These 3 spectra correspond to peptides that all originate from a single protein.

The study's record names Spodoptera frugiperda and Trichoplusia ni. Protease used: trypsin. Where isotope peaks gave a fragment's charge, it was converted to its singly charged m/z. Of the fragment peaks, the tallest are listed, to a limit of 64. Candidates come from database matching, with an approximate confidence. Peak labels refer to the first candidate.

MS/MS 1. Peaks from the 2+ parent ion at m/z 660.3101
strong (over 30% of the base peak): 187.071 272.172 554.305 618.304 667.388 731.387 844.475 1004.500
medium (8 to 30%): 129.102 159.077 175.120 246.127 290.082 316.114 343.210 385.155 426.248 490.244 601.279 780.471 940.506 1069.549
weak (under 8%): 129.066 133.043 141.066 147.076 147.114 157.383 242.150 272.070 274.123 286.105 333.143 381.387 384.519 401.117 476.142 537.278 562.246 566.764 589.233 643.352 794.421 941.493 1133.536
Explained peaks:
175.120 → y1
272.172 → y2
343.210 → y3
490.244 → y4
618.304 → y5
731.387 → y6
844.475 → y7
1004.500 → y8
1133.536 → y9
187.071 → b2
316.114 → b3
476.142 → b4
589.233 → b5
426.248 → y4-CH4SO
554.305 → y5-CH4SO
601.279 → y5-NH3
667.388 → y6-CH4SO
780.471 → y7-CH4SO
940.506 → y8-CH4SO
1069.549 → y9-CH4SO
159.077 → a2
242.150 → internal LQ
246.127 → internal C(cam)L-CO
272.070 → internal EC(cam)-H2O
274.123 → internal C(cam)L
290.082 → internal EC(cam)
133.043 → Imm-C(cam)
Matches:
* GEEC(cam)LLQM(ox)APR: 0.99

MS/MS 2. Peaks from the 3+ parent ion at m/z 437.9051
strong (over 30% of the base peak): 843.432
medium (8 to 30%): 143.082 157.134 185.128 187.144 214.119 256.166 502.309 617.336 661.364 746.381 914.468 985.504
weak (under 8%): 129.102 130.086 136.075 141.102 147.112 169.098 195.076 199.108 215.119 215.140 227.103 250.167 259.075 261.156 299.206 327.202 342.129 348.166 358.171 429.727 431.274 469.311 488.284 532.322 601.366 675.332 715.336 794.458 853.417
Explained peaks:
147.112 → y1
431.274 → y4
502.309 → y5
617.336 → y6
746.381 → y7
843.432 → y8
914.468 → y9
985.504 → y10
143.082 → b2
214.119 → b3
327.202 → b4
129.102 → y1-H2O
130.086 → y1-NH3
299.206 → a4
141.102 → internal AP-CO
157.134 → internal AL-CO
169.098 → internal AP
185.128 → internal AL
199.108 → internal PE-CO
227.103 → internal PE
256.166 → internal AAL
342.129 → internal PED
Matches:
* AAALAAPEDAGARK: 0.99

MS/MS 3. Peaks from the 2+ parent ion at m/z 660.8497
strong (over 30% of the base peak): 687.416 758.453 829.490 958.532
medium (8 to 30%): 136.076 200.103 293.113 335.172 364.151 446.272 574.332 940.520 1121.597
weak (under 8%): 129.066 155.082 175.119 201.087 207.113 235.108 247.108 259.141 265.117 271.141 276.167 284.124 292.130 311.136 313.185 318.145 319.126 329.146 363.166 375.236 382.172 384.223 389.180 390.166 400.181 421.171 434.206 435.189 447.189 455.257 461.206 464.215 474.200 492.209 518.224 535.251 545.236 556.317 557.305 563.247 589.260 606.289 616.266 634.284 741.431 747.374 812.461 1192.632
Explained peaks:
175.119 → y1
276.167 → y2
375.236 → y3
446.272 → y4
574.332 → y5
687.416 → y6
758.453 → y7
829.490 → y8
958.532 → y9
1121.597 → y10
1192.632 → y11
129.066 → b2
200.103 → b3
363.166 → b4
492.209 → b5
563.247 → b6
634.284 → b7
747.374 → b8
259.141 → y2-NH3
556.317 → y5-H2O
557.305 → y5-NH3
741.431 → y7-NH3
812.461 → y8-NH3
940.520 → y9-H2O
474.200 → b5-H2O
545.236 → b6-H2O
335.172 → a4
464.215 → a5
535.251 → a6
606.289 → a7
201.087 → internal EA
207.113 → internal AY-CO
235.108 → internal AY
265.117 → internal YE-CO
292.130 → internal GAY
293.113 → internal YE
313.185 → internal ALQ
364.151 → internal AYE
384.223 → internal AALQ
421.171 → internal GAYE
435.189 → internal AYEA
136.076 → Imm-Y
Matches:
* AGAYEAALQAVTR: 0.99

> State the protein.
peptidylprolyl isomerase (LOC113494717, A0A7E5VKY5, Trichoplusia ni).

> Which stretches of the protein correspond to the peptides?
GEECLLQMAPR (129-139), AGAYEAALQAVTR (276-288), AAALAAPEDAGARK (322-335).

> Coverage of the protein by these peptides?
Sequence coverage: 38/406 residues, 9%.